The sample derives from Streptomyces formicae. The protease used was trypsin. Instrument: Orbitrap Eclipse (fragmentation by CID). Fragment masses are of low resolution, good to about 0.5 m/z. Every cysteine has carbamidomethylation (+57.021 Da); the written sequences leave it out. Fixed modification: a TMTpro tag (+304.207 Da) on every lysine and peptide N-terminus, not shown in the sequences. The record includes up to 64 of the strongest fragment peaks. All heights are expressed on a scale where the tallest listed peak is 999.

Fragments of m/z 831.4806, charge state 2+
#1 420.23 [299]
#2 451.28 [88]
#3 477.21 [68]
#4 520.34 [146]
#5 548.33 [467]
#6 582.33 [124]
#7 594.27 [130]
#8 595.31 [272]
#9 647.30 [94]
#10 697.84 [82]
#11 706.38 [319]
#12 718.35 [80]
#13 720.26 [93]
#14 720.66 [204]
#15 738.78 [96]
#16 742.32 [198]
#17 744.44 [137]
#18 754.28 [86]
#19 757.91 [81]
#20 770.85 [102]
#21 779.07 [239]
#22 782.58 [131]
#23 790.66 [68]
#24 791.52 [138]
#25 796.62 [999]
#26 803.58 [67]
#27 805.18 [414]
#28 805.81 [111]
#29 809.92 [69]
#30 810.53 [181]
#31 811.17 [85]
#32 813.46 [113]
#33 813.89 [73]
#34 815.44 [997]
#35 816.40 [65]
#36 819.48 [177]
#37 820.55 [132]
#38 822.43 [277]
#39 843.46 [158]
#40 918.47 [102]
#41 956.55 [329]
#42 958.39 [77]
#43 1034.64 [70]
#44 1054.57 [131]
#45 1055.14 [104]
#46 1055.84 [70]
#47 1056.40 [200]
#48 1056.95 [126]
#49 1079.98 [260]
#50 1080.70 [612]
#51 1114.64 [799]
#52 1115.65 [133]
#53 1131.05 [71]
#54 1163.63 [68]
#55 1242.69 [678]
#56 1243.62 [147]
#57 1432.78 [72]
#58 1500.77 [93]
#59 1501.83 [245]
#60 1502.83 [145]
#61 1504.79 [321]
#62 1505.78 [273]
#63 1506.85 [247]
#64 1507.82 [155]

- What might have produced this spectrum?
  DGAPVVLPTLYGR
Certainty: 0.99

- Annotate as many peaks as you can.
  b1 at 420.23 | b2 at 477.21 | a3 at 520.34 | b3 at 548.33 | y6 at 706.38 | b5 at 744.44 | y7 at 819.48 | prec-18^2 at 822.43 | b6 at 843.46 | y8 at 918.47 | b7 at 956.55 | y10 at 1114.64 | y10+i at 1115.65 | y12 at 1242.69 | y12+i at 1243.62

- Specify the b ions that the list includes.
  b1, b2, b3, b5, b6 and b7.

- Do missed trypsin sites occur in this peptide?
  Zero missed sites.